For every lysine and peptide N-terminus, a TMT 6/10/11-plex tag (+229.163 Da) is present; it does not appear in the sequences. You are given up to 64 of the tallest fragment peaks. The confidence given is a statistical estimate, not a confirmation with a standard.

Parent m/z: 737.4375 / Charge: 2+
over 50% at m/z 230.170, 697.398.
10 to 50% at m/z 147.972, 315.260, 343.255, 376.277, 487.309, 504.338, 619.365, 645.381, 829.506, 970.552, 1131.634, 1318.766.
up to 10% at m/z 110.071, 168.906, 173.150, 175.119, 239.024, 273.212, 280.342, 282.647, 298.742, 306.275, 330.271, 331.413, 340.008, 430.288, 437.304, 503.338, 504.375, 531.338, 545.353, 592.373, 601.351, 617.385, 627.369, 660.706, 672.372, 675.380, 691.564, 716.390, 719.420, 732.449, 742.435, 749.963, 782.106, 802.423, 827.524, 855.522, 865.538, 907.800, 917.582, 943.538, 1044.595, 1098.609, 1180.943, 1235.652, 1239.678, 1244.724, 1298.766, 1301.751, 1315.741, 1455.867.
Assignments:
y_1	376.277
y_2	504.338
y_3	619.365
y_4	732.449
y_5	829.506
y_6	943.538
y_7	1044.595
y_8	1131.634
b_1	343.255
b_2	430.288
b_3	531.338
b_4	645.381
b_5	742.435
b_6	855.522
b_7	970.552
b_8	1098.609
y_2-NH3	487.309
y_3-H2O	601.351
b_4-H2O	627.369
a_1	315.260
a_3	503.338
a_4	617.385
a_6	827.524
tag ion	230.170
Possible identities:
1. ISTNPIDQK | 99%
Mods: only the fixed ones
Elemental formula: C59[13C]8H114N14[15N]2O20
Matched intensity: 61%
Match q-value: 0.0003
Measured neutral mass: 1472.860 Da
Stretches of unproven order: none

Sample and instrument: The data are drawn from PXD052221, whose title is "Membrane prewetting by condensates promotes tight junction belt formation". The analysed material came from Canis lupus familiaris. Proteolytic enzyme: trypsin. Measured on Orbitrap Fusion Lumos.